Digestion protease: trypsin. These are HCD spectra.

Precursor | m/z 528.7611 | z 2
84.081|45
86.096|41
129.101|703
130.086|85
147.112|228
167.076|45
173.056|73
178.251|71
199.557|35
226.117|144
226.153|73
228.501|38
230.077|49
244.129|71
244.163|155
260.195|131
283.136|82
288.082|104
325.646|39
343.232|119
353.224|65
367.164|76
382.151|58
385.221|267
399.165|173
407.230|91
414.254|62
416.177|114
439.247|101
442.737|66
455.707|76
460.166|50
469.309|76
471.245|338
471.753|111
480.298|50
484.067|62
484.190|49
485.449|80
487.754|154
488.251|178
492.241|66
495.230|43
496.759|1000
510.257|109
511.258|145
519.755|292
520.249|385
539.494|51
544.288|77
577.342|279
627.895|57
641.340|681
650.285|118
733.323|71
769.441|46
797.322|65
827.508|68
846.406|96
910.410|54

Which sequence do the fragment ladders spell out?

The precursor's neutral mass is 1055.508 Da, given m/z 528.7611 and charge 2+.

y series read C-terminus first; origin at water plus a proton (19.018):
y1 147.112: +128.094 = K
y2 260.195: +113.083 = L/I
y3 407.230: +147.035 = M(+15.99)
y4 544.288: +137.058 = H
y5 641.340: +97.052 = P
y6 769.441: +128.101 = K
Step from the last y ion to MH+: 287.07 = residues not identified by this step

b series (read from the N-terminus; start 1.007, a proton):
b2 173.056: +172.049 = possibly D + G (order not shown)
b3 288.082: +115.026 = D
b4 416.177: +128.095 = K
b6 650.285: +234.108 = possibly A + Y, or F + S, or H + P (order not shown)
b7 797.322: +147.037 = M(+15.99)
b8 910.410: +113.088 = L/I
From the last b ion to the whole peptide (MH+, less water): 128.09 = K

So far the sequence reads [gap 172.049]DKPHM[Oxidation]LK, with masses in place of the unread parts. I and L are not distinguished.

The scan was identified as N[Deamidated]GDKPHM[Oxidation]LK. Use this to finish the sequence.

The gap of 172.049 is N[Deamidated]G, calculated 172.048.
The whole peptide comes to 1055.507 Da, against 1055.508 measured.

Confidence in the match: 0.99
Assigned peaks:
- imm(K-NH3), 84.08
- imm(L/I), 86.10
- y1-H2O, 129.10
- y1-NH3, 130.09
- y1, 147.11
- b2, 173.06
- int(KP), 226.15
- int(DK), 244.13
- y2, 260.20
- b3, 288.08
- b6²⁺, 325.65
- y3-CH4SO, 343.23
- y6-CH4SO²⁺, 353.22
- int(PHM[Oxidation]), 382.15
- y6²⁺, 385.22
- b7²⁺, 399.17
- y3, 407.23
- b4, 416.18
- y8-CH4SO²⁺, 439.25
- y7²⁺, 442.74
- b8²⁺, 455.71
- y8²⁺, 471.25
- prec-CH4SO²⁺, 496.76
- prec-H2O²⁺, 519.76
- prec-NH3²⁺, 520.25
- y4, 544.29
- y5-CH4SO, 577.34
- y5, 641.34
- b6, 650.29
- b7-CH4SO, 733.32
- y6, 769.44
- b7, 797.32
- b8-CH4SO, 846.41
- b8, 910.41